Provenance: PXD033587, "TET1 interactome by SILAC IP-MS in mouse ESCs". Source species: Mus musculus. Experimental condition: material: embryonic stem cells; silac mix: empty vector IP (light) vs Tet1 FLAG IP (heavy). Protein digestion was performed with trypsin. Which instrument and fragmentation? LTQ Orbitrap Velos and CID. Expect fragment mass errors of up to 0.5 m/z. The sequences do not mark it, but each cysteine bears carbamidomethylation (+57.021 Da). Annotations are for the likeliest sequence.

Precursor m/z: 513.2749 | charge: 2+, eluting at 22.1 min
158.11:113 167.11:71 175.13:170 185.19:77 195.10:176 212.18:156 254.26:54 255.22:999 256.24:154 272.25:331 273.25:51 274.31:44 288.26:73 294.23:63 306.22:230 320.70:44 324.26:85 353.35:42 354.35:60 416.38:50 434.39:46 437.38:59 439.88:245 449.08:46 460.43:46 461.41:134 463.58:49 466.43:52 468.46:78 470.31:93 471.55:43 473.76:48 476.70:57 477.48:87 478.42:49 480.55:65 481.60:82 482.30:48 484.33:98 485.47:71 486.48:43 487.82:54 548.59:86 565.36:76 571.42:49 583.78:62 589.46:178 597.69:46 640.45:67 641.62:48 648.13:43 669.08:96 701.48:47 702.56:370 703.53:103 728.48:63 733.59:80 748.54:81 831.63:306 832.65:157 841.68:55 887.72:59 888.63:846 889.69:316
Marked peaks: 185.19 = y1, 195.10 = b2, 306.22 = b3-H2O, 324.26 = b3, 416.38 = y6 2+, 437.38 = b4, 461.41 = y3, 565.36 = b5, 571.42 = y4-H2O, 589.46 = y4, 702.56 = y5, 703.53 = y5 isotope, 728.48 = b6, 831.63 = y6, 832.65 = y6 isotope, 841.68 = b7, 888.63 = y7, 889.69 = y7 isotope
Proposed sequence: HGELQYLR[Label:13C(6)15N(4)] 99%
Modifications: a heavy SILAC label on R8
Chemical formula: C39[13C]6H70N10[15N]4O13
Calculated monoisotopic mass: 1024.5329 Da
Precursor mass error: +2.2 ppm
Explained intensity: 42%
Cleavages seen: 7 of 7
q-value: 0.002
Species: Mus musculus